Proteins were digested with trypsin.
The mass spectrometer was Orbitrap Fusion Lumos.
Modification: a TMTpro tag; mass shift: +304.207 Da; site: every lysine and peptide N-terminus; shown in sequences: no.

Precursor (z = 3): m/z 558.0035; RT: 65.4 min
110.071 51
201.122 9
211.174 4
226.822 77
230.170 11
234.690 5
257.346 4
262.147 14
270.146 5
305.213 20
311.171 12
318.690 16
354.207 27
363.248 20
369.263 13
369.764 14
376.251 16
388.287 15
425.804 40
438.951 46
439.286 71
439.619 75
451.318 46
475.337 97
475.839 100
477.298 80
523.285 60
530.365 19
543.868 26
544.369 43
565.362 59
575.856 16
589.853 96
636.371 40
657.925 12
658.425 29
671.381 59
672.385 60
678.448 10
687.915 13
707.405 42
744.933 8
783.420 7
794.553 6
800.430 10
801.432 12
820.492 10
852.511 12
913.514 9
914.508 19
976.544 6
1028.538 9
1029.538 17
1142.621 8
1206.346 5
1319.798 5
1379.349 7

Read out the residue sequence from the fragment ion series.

The precursor appears at m/z 558.0035 with charge 3+; its neutral mass is 1670.989 Da.

y fragments, read from the C-terminus, starting with one water and one proton (19.018):
y1 451.318: +432.300 = K(+304.21)
y2 565.362: +114.044 = N
y3 678.448: +113.086 = L/I
y5 852.511: +174.063 = a gap, perhaps A + C, or S + S
Delta (MH+ - last y): 819.48 = an unresolved gap

The b ions, taken from the N-terminus, build up from a proton (1.007):
b1 376.251: +375.244 = A with the terminal +304.21
b2 523.285: +147.034 = M(+15.99)
b3 636.371: +113.086 = L/I
b4 707.405: +71.034 = A
b5 820.492: +113.087 = L/I

Result: AM[Oxidation]LAL[174.063]LNK, incomplete where a mass is shown. Each L may be isoleucine.

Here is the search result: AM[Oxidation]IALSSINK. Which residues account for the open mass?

174.063: SS, 174.064 by calculation
The peptide's calculated mass is 1670.989 Da.

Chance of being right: 0.99
Marked peaks: b2 = 523.285, y2 = 565.362, y1 = 451.318, b4 = 707.405, b3 = 636.371, cleaved tag = 305.213, b1 = 376.251, y5 = 852.511, y3 = 678.448, b5 = 820.492, b7-H2O = 976.544
Looks chimeric with: KIVHIDIEPTQIGR (4+), giving y6 = 671.381, y7 = 800.430, y8 = 913.514, y9 = 1028.538